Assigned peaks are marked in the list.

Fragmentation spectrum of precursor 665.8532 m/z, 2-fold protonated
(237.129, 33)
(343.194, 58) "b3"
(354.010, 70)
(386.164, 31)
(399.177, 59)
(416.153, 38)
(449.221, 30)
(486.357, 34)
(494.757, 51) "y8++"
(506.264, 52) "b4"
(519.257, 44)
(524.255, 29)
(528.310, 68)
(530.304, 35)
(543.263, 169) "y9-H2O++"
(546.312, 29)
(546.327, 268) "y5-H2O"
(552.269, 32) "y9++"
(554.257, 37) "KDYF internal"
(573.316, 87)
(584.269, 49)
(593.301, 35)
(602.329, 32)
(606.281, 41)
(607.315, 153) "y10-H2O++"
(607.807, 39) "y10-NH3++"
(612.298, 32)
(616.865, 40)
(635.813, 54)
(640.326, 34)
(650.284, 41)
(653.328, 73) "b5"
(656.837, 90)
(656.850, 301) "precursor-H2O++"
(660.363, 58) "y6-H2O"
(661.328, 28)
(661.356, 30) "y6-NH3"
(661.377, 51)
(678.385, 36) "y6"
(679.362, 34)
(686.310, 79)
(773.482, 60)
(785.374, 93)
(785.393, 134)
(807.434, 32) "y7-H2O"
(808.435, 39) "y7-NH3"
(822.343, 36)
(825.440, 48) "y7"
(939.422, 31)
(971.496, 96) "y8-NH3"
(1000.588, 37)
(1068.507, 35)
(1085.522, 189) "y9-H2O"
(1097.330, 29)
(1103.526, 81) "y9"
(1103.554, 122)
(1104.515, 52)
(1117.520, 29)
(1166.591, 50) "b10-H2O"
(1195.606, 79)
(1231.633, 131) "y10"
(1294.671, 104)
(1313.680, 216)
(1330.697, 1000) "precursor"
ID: VKDYFNTSTKK (confident)
Monoisotopic mass: 1329.6929 Da
Cleavages seen: 5 of 10
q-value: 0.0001
Protein match: 1-phosphatidylinositol phosphodiesterase (D1632_04085, A0A3M7LGE2)
Observed mass: 1329.692 Da
Residues whose order the peaks leave open: N6-K11

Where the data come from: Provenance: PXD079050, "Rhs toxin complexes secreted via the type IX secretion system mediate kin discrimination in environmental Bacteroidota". The sample material stems from Chryseobacterium nematophagum. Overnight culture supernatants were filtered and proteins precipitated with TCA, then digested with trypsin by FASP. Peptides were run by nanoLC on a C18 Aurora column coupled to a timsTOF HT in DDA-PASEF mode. Protease: trypsin. Tandem mass spectra were obtained on timsTOF HT.